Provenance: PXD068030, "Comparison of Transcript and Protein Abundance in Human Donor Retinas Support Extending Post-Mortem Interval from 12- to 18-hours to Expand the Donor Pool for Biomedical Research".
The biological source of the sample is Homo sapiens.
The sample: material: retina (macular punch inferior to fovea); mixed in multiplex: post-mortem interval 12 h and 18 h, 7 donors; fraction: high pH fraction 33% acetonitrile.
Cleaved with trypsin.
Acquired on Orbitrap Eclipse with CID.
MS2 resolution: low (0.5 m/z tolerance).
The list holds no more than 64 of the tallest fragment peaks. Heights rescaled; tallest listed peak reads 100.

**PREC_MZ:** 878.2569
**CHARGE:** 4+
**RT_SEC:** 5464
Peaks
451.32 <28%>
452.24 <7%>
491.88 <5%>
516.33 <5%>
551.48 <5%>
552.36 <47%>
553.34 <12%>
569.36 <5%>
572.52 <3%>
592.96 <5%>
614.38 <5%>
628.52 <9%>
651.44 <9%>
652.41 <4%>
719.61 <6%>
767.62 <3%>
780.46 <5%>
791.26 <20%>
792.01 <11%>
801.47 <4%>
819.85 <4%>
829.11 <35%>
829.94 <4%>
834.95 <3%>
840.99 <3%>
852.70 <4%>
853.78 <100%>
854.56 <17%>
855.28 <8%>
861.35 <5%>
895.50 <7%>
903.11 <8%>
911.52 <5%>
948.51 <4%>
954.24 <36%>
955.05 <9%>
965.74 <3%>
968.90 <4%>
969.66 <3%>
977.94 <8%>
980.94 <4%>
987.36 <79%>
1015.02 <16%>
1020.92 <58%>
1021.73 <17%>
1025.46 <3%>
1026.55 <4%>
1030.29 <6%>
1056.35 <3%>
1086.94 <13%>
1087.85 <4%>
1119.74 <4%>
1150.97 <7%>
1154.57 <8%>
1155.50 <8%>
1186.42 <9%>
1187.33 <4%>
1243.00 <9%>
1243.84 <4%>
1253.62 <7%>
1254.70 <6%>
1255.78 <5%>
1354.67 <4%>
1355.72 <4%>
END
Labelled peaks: 451.32 y1; 552.36 y2; 651.44 y3; 780.46 y4; 895.50 y5; 1026.55 y6; 903.11 y13(2+); 572.52 b3; 853.78 b11(2+); 1030.29 b14(2+); 1086.94 b15(2+); 1186.42 b17(2+); 1243.00 b18(2+); 452.24 y1 iso1; 553.34 y2 iso1; 652.41 y3 iso1
Candidate: (tmtpro)-PAVVETVTTAK(tmtpro)PQQIQALMDEVTK(tmtpro)
Assignment confidence: 99%
Modifications: a TMTpro tag on the N-terminus, a TMTpro tag on K11 and a TMTpro tag on K24 | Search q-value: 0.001 | Measured neutral mass: 3508.998 Da